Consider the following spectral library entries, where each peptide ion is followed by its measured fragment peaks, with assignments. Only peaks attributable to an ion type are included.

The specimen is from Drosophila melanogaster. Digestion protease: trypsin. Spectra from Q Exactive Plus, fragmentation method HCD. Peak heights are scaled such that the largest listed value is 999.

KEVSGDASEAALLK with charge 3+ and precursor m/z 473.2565
> [102.055, 376] <E immonium>
> [129.102, 897] <y1-H2O>
> [130.086, 270] <y1-NH3>
> [147.113, 528] <y1>
> [189.087, 187] <int(SE-CO)>
> [199.071, 130] <int(SE-H2O)>
> [217.082, 209] <int(SE)>
> [240.134, 89] <b2-H2O>
> [256.166, 188] <int(AAL)>
> [260.088, 81] <int(SGD)>
> [260.197, 446] <y2>
> [272.125, 76] <int(EAA)>
> [339.203, 84] <b3-H2O>
> [357.213, 322] <b3>
> [359.156, 106] <int(VSGD)>
> [366.218, 106] <y7++>
> [373.281, 183] <y3>
> [385.209, 80] <int(EAAL)>
> [444.247, 88] <b4>
> [444.318, 356] <y4>
> [501.267, 149] <b5>
> [515.356, 999] <y5>
> [598.283, 79] <b6-H2O>
> [616.294, 822] <b6>
> [626.387, 78] <y6-H2O>
> [644.398, 511] <y6>
> [669.322, 100] <b7-H2O>
> [687.331, 429] <b7>
> [731.430, 521] <y7>
> [756.352, 151] <b8-H2O>
> [774.363, 115] <b8>
> [903.405, 87] <b9>
Assignment confidence: 99%

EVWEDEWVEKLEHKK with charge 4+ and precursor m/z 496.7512
> [147.113, 190] <y1>
> [159.092, 999] <W immonium>
> [201.124, 339] <a2>
> [211.108, 80] <b2-H2O>
> [229.118, 89] <b2>
> [316.129, 82] <int(WE)>
> [391.748, 73] <y6++>
> [447.265, 125] <y7-H2O++>
> [456.269, 172] <y7++>
> [505.803, 401] <y8++>
> [598.843, 194] <y9++>
> [654.395, 82] <y5>
> [663.366, 97] <y10++>
> [720.878, 163] <y11++>
> [776.395, 72] <y12-H2O++>
> [776.896, 77] <y12-H2O++ M+1>
> [785.398, 164] <y12++>
> [911.533, 88] <y7>
Assignment confidence: 99%